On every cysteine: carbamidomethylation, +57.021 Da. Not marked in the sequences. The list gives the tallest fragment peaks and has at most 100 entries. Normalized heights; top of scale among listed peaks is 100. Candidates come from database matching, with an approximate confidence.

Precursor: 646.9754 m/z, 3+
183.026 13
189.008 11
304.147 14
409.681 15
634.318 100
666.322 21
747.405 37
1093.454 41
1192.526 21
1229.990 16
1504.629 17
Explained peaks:
| m/z | ion |
|---|---|
| 634.318 | y6 |
| 747.405 | y7 |
| 1093.454 | b10 |
| 1192.526 | b11 |
Possible sequences:
  VVTPDDYMGDVIGDLSSR (60%)
  something unlisted (40%)
Neutral mass: 1937.904 Da

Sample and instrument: Source organism: Ferrimicrobium acidiphilum DSM 19497. Sample conditions: strain: DSM 19497; material: cells. Protease used: trypsin. Instrument used: Orbitrap Fusion. Fragmentation used: HCD.